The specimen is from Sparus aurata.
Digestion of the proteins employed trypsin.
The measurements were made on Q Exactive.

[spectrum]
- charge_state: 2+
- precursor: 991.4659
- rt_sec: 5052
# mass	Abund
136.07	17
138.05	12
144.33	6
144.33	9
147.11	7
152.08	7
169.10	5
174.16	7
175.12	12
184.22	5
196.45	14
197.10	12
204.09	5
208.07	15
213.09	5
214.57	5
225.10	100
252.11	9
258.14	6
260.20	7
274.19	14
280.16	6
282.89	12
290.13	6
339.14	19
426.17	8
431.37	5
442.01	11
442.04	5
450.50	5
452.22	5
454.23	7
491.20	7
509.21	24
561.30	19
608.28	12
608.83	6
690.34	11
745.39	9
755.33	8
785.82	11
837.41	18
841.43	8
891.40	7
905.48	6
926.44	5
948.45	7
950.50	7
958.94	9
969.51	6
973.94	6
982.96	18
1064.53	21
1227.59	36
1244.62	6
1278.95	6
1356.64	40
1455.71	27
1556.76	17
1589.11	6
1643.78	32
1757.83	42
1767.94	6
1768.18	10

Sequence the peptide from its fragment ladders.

A neutral mass of 1980.917 Da follows from the precursor at m/z 991.4659 with charge 2+.

Start at 19.018 (water plus a proton) and follow the y series from the C-terminus:
y1 175.12: +156.10 = R
y2 274.19: +99.07 = V
y ion 561.30: +287.11 = a mass that would fit T + W
y ion 690.34: +129.04 = E
y ion 837.41: +147.07 = F
y ion 950.50: +113.09 = L/I
y ion 1064.53: +114.03 = N
y ion 1227.59: +163.06 = Y
y ion 1356.64: +129.05 = E
y ion 1455.71: +99.07 = V
y ion 1556.76: +101.05 = T
y ion 1643.78: +87.02 = S
y ion 1757.83: +114.05 = N
End of the y ladder to MH+: 224.09 = a mass that would fit H + S

b fragments, read from the N-terminus, starting with one proton (1.007):
b2 225.10: +224.09 = a mass that would fit H + S
b3 339.14: +114.04 = N
b4 426.17: +87.03 = S
b ion 755.33: +329.16 = a stretch of undetermined residues

Putting the steps together: [224.09 Da]NSTVEYNLFE[287.11 Da]VR. This is not a full sequence. L = Leu or Ile.

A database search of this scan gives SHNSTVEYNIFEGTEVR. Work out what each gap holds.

224.09: SH, 224.091 by calculation
287.11: GTE, 287.112 by calculation
The whole peptide comes to 1980.918 Da, against 1980.917 measured.

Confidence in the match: high, 99%
Assignments: b(2) 225.10 | y(15) 1757.83 | y(11) 1356.64 | y(10) 1227.59 | y(14) 1643.78 | y(12) 1455.71 | b(5)-H2O 509.21 | y(9) 1064.53 | b(3) 339.14 | y(5) 561.30 | y(7) 837.41 | Y immonium 136.07 | y(13) 1556.76 | y(2) 274.19 | a(2) 197.10 | y(1) 175.12 | b(6)-H2O 608.28 | y(6) 690.34 | int. HN 252.11 | b(7) 755.33 | b(4) 426.17 | y(8) 950.50